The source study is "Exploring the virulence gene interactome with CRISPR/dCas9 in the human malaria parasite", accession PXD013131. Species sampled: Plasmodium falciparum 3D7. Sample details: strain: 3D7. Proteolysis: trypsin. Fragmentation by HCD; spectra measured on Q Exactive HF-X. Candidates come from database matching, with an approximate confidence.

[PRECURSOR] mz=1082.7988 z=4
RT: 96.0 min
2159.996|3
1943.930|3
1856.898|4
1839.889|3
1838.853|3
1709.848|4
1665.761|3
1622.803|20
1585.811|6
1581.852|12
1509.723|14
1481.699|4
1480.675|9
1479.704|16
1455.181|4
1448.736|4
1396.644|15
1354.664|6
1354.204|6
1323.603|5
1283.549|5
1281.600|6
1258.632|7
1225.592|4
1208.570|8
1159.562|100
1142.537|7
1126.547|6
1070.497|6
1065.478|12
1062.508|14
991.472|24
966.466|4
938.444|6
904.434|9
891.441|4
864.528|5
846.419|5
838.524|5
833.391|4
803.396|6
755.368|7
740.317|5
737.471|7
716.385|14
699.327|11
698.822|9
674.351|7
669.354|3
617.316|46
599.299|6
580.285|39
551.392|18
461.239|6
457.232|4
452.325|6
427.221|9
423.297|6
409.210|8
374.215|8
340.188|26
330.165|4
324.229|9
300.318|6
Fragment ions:
mz,ion
1159.562,y11
580.285,y11^2+
991.472,y9
1622.803,b14
1396.644,b12
1062.508,y10
1509.723,b13
1581.852,y15
699.327,b12^2+ iso1
904.434,y8
698.822,b12^2+
324.229,internal-PLL
1208.570,b22-NH3^2+
755.368,b13^2+
1142.537,y11-NH3
1258.632,y12
674.351,y6
452.325,internal-KPLL
1281.600,b11
803.396,y7
423.297,internal-PLLV
1354.664,y13-NH3
461.239,y4
846.419,b15-H2O^2+
330.165,y3-NH3
1709.848,b15
457.232,b4
1856.898,b16
891.441,b8
1943.930,b17
1839.889,b16-NH3
2159.996,b19
Interpretation: ILDDLSPHDQFDLISFSSEATTWKPLLVPASTENVNEAK [high, 99%]
Modified residues: none
Matched intensity: 59%
Bonds covered: 19 of 38
From protein: Inter-alpha-trypsin inhibitor heavy chain H4 (ITIH4, Q3T052)
Precursor neutral mass: 4327.166 Da